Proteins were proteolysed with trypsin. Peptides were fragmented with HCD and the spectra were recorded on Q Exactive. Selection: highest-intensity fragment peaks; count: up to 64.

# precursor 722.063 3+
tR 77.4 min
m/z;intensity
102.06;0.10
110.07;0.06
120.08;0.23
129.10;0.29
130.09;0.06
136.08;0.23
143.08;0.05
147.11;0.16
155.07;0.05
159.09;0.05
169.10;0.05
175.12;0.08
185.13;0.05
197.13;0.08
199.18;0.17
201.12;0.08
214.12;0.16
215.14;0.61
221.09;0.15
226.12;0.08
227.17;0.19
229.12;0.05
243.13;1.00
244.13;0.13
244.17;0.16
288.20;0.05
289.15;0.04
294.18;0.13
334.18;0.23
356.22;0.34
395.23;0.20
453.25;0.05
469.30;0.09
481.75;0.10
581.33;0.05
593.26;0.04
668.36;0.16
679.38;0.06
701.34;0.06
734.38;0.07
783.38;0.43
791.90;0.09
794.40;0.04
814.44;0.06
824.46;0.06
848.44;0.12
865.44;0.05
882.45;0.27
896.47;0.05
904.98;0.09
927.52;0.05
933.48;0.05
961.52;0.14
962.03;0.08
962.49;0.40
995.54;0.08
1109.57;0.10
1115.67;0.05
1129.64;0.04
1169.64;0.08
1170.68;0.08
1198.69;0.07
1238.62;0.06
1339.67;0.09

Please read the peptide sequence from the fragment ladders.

Charge 3+ and m/z 722.063 put the neutral mass of the precursor at 2163.167 Da.

Take water plus a proton (19.018) as the start and read the y series from the C-terminus:
y1 147.11: +128.09 = K
y2 294.18: +147.07 = F
y3 395.23: +101.05 = T
y5 581.33: +186.10 = a gap that fits S + V (order open)
y6 668.36: +87.03 = S
y7 783.38: +115.02 = D
y8 882.45: +99.07 = V
y9 995.54: +113.09 = L/I
y10 1109.57: +114.03 = N
y11 1238.62: +129.05 = E
y12 1339.67: +101.05 = T
Gap from the last y ion to MH+: 824.50 = a gap, not read here

b ions, from the N-terminus, starting at a proton (1.007):
b2 243.13: +242.12 = a gap that fits E + L/I, or K + N (order open)
b3 356.22: +113.09 = L/I
b4 469.30: +113.08 = L/I
b? 1169.64: +700.34 = a gap, not read here

Across the two ladders, b 469.30 to the complement of y 1339.67: 356.21 = a gap, not read here

These steps get as far as {242.12}LL{356.21}TENLVDS{186.10}TFK, leaving the gaps open. Any L could be I.

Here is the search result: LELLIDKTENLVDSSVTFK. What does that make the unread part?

242.12 Da is LE, whose residues add up to 242.127.
356.21 Da is IDK, whose residues add up to 356.206.
186.10 Da is SV, whose residues add up to 186.100.
Peptide mass: 2163.167 Da (calculated).

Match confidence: secure, 99%
Ions assigned:
- E immonium, 102.06
- F immonium, 120.08
- y1-18, 129.10
- y1-17, 130.09
- y1, 147.11
- internal LL-28, 199.18
- internal VT, 201.12
- a2, 215.14
- internal LL, 227.17
- internal ID, 229.12
- b2, 243.13
- y2, 294.18
- b3, 356.22
- y3, 395.23
- b4, 469.30
- y5, 581.33
- y6, 668.36
- y13^2, 734.38
- y7, 783.38
- y14^2, 791.90
- y15^2, 848.44
- y8, 882.45
- y16-17^2, 896.47
- y16^2, 904.98
- y17^2, 961.52
- y9, 995.54
- y10, 1109.57
- b10, 1169.64
- y11, 1238.62
- y12, 1339.67